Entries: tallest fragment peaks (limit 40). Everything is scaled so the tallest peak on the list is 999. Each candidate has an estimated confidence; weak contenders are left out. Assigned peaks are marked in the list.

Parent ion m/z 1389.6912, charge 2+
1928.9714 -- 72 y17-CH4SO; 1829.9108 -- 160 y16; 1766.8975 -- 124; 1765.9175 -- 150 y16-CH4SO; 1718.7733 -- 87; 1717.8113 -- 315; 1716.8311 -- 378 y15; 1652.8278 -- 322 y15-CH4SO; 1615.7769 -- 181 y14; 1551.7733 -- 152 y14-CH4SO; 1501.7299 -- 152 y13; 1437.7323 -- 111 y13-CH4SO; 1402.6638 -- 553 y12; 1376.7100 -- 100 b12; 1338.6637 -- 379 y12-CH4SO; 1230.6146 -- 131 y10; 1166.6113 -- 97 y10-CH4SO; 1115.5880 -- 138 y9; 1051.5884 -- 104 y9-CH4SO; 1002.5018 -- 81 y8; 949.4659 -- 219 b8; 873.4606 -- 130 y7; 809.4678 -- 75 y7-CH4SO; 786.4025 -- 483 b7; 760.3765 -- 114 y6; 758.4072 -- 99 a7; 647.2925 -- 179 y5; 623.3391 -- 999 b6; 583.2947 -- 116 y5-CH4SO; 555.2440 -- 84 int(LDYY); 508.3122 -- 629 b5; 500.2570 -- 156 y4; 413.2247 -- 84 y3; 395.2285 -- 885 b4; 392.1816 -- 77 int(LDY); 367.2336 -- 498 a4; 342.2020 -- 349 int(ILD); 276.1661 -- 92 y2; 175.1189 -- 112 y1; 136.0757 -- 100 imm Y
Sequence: [-17.0265]-QGIILDYYITNVGDDLELIM[+15.9949]SHTR
Confidence: confident, 99%
Mods: cyclisation to pyroglutamate on the N-terminus and oxidation on M20
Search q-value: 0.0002
Observed mass: 2777.368 Da
Residues the ladder does not order: Q1-I4, G13-D14

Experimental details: Sample details: organism: Metallosphaera javensis and Candidatus Micrarchaeota ARM-1; material: whole cells; treatment: co-culture with symbiont ARM-1. Digestion protease: trypsin. Precursors were fragmented using HCD; instrument: Orbitrap Exploris 480.